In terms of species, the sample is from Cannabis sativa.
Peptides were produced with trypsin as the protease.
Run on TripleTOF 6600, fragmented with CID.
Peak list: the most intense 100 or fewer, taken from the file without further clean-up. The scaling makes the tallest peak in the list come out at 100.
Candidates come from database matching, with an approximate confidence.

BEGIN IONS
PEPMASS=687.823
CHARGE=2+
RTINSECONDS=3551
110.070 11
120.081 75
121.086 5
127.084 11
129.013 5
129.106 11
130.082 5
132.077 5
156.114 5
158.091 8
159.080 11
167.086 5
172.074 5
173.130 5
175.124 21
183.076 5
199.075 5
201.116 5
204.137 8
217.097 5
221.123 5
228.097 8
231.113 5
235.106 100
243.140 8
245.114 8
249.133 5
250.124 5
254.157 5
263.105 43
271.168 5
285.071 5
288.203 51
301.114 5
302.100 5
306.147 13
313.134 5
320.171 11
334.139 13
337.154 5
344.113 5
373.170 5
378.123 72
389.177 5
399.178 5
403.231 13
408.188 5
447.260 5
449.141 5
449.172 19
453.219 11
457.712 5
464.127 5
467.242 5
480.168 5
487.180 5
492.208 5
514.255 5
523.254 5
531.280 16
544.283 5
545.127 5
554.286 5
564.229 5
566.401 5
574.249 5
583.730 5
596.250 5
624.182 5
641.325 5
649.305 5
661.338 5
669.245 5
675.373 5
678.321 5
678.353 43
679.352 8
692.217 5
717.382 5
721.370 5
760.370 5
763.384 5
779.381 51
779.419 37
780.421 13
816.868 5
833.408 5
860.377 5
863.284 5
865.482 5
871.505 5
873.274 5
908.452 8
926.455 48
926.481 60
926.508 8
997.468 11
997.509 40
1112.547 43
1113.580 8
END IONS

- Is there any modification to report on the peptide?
  No, none.

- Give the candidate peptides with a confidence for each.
  DFDAFTFQDLR
P(correct): 99%

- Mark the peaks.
  288.203: y2; 403.231: y3; 531.280: y4; 678.353: y5; 779.419: y6; 926.481: y7; 997.509: y8; 1112.547: y9; 263.105: b2; 378.123: b3; 449.172: b4; 158.091: y1-NH3; 514.255: y4-NH3; 661.338: y5-NH3; 908.452: y7-H2O; 235.106: a2; 334.139: internal FDA; 492.208: internal TFQD; 120.081: Imm-F; 121.086: Imm-F isotope; 679.352: y5 isotope; 780.421: y6 isotope